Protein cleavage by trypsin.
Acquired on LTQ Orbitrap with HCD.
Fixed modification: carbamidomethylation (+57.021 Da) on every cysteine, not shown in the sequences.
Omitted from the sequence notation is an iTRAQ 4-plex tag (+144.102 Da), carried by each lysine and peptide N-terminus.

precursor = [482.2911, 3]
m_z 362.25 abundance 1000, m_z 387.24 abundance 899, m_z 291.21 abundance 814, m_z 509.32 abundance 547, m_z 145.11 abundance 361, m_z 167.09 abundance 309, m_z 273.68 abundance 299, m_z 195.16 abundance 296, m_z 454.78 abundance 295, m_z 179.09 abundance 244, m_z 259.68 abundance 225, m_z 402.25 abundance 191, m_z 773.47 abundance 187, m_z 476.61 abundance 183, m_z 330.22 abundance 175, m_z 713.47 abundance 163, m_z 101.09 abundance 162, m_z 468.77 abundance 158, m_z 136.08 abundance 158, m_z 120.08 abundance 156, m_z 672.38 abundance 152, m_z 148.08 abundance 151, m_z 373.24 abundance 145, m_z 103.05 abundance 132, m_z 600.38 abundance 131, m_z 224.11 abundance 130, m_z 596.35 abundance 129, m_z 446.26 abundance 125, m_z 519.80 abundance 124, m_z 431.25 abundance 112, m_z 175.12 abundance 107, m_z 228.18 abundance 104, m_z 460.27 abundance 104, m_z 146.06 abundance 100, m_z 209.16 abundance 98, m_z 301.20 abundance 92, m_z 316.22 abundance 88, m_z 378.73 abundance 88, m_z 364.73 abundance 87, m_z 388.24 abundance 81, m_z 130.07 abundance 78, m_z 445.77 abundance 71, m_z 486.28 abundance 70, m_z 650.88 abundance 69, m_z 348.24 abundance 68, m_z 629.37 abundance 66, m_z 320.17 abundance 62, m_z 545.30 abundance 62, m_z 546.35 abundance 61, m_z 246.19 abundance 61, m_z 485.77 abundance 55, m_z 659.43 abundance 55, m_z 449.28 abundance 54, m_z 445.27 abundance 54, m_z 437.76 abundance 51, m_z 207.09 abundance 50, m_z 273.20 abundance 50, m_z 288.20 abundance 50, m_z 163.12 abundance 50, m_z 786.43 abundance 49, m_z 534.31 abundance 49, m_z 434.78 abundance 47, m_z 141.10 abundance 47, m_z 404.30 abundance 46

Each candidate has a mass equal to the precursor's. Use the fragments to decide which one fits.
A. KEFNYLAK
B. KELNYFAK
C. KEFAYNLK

KELNYFAK, listed as B. Tally of matched b and y ions: 6 for A, 13 for B and 5 for C.

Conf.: 99%
Assignments: 120.08 F immonium, 136.08 Y immonium, 145.11 whole tag, 209.16 b1(2+), 273.20 y1-H2O, 273.68 b2(2+), 291.21 y1, 330.22 b3(2+), 362.25 y2, 378.73 b4-NH3(2+), 387.24 b4(2+), 468.77 b5(2+), 476.61 prec-NH3(3+), 509.32 y3, 546.35 b2, 659.43 b3, 672.38 y4, 773.47 b4, 786.43 y5